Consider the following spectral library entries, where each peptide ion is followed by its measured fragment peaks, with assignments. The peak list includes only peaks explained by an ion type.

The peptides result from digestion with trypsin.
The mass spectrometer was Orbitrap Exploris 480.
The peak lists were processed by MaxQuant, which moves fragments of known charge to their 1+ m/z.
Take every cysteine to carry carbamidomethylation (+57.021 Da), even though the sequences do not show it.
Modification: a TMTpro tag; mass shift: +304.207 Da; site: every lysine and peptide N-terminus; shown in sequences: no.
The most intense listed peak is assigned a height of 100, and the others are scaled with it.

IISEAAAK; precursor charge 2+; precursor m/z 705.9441
305.213 / 19 "intact tag",
390.302 / 21 "a1",
418.297 / 44 "b1",
451.318 / 22 "y1",
505.329 / 3 "y2-NH3",
522.355 / 20 "y2",
531.380 / 11 "b2",
593.393 / 3 "y3",
618.412 / 5 "b3",
647.402 / 2 "y4-NH3",
664.429 / 8 "y4",
696.935 / 1 "precursor-H2O++",
697.430 / 2 "precursor-NH3++",
719.459 / 2 "a4",
729.445 / 1 "b4-H2O",
747.455 / 10 "b4",
793.470 / 3 "y5",
818.491 / 12 "b5",
871.516 / 2 "b6-H2O",
880.502 / 12 "y6",
889.528 / 19 "b6",
942.551 / 1 "b7-H2O",
960.565 / 11 "b7",
975.576 / 2 "y7-H2O",
993.583 / 19 "y7",
1410.875 / 100 "precursor"
Est. probability: 0.98

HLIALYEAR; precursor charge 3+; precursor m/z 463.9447
110.071 / 8 "imm. H",
112.087 / 3 "imm. R-NH3",
136.075 / 13 "imm. Y",
157.133 / 6 "int(IA-CO)",
158.092 / 3 "y1-NH3",
175.118 / 15 "y1",
185.128 / 3 "int(IA)",
221.640 / 24 "b1++",
229.129 / 5 "y2-NH3",
246.155 / 21 "y2",
293.112 / 4 "int(YE)",
298.212 / 2 "int(LIA)",
305.214 / 13 "intact tag",
334.723 / 3 "b3++",
348.191 / 2 "int(ALY)",
358.172 / 3 "y3-NH3",
364.149 / 2 "int(YEA)",
370.242 / 2 "b4++",
375.198 / 3 "y3",
414.277 / 23 "a1",
417.783 / 1 "b5-H2O++",
442.272 / 100 "b1",
527.361 / 3 "a2",
538.261 / 15 "y4",
555.356 / 39 "b2",
651.344 / 17 "y5",
705.356 / 1 "y6-NH3",
722.382 / 48 "y6",
835.465 / 15 "y7"
Est. probability: 0.99

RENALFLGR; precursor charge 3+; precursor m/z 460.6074
112.086 / 17 "imm. R-NH3",
120.080 / 33 "imm. F",
158.092 / 20 "y1-NH3",
175.118 / 38 "y1",
215.113 / 9 "y2-NH3",
231.161 / 5 "b1++",
232.140 / 9 "y2",
305.213 / 4 "intact tag",
328.197 / 7 "y3-NH3",
344.190 / 7 "b3-NH3++",
345.223 / 18 "y3",
352.702 / 3 "b3++",
388.221 / 5 "b4++",
475.265 / 5 "y4-NH3",
492.291 / 37 "y4",
573.329 / 6 "b2-NH3",
605.376 / 20 "y5",
676.412 / 13 "y6",
687.372 / 13 "b3-NH3",
758.408 / 9 "b4-NH3",
790.455 / 16 "y7",
860.524 / 17 "a5",
888.521 / 12 "b5",
919.496 / 28 "y8",
1035.587 / 18 "b6",
1148.672 / 8 "b7",
1379.803 / 100 "precursor"
Est. probability: 0.99

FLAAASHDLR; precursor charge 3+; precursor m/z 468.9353
110.071 / 29 "imm. H",
120.080 / 61 "imm. F",
175.118 / 21 "y1",
225.097 / 9 "int(SH)",
253.093 / 8 "int(HD)",
270.647 / 11 "y4++",
288.202 / 100 "y2",
305.214 / 23 "intact tag",
314.163 / 7 "y5++",
340.125 / 7 "int(SHD)",
349.683 / 8 "y6++",
403.228 / 11 "y3",
424.286 / 23 "a1",
452.281 / 98 "b1",
540.288 / 11 "y4",
559.299 / 4 "b8++",
565.365 / 75 "b2",
627.317 / 32 "y5",
636.402 / 67 "b3",
698.357 / 34 "y6",
707.440 / 20 "b4",
769.393 / 16 "y7",
840.431 / 16 "y8"
Est. probability: 0.99

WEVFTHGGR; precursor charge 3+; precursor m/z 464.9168
110.071 / 44 "imm. H",
120.080 / 82 "imm. F",
158.092 / 5 "y1-NH3",
213.614 / 29 "y4++",
232.141 / 5 "y2",
289.161 / 32 "y3",
305.213 / 15 "intact tag",
426.219 / 32 "y4",
463.297 / 5 "a1",
491.293 / 34 "b1",
527.268 / 35 "y5",
592.342 / 16 "a2",
620.335 / 100 "b2",
674.335 / 29 "y6",
691.409 / 10 "a3",
719.401 / 30 "b3",
866.472 / 8 "b4",
902.447 / 9 "y8"
Est. probability: 0.99